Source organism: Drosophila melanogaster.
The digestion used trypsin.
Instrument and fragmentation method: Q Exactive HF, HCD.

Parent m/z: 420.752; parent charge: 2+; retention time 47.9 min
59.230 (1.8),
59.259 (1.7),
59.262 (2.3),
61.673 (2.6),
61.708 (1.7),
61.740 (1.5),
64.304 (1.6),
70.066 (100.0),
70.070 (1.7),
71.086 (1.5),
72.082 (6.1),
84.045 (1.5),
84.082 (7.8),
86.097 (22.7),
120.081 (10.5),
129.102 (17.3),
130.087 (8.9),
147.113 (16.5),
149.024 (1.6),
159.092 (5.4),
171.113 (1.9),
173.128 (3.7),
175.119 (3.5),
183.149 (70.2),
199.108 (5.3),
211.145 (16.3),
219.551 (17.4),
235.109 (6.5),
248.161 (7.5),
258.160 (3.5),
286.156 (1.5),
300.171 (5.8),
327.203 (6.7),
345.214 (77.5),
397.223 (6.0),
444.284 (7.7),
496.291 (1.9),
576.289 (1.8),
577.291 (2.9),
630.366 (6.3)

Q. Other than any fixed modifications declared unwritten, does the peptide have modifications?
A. Modifications to report: none.

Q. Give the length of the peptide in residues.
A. The peptide is 7 residues long.

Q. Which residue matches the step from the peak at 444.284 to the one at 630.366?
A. Peak-to-peak difference 186.082; matches tryptophan (W), residue mass 186.079.

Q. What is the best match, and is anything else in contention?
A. PIWVPTK
ID confidence: 98%

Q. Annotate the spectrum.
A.
- y1 +K, 147.11
- y2 +T, 248.16
- y3 +P, 345.21
- y4 +V, 444.28
- y5 +W, 630.37
- b2 +PI, 211.15
- b3 +W, 397.22
- b4 +V, 496.29
- y1-H2O, 129.10
- y1-NH3, 130.09
- y3-H2O, 327.20
- a2, 183.15
- int. PT-CO, 171.11
- int. PT, 199.11
- int. WV-CO, 258.16
- int. WV, 286.16
- int. IW, 300.17
- imm(P), 70.07
- imm(V), 72.08
- imm(K-NH3), 84.08
- imm(L/I), 86.10
- imm(W), 159.09

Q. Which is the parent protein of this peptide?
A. FI17860p1 (CG12164-RA, H0RNI2), residues 127 to 133 (not unique: other genes encoding it, 2).

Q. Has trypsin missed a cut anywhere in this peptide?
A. The peptide contains none.

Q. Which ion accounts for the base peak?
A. At m/z 70.066: imm(P), corresponding to the immonium ion of proline.

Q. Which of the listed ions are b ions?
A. b2, b3 and b4.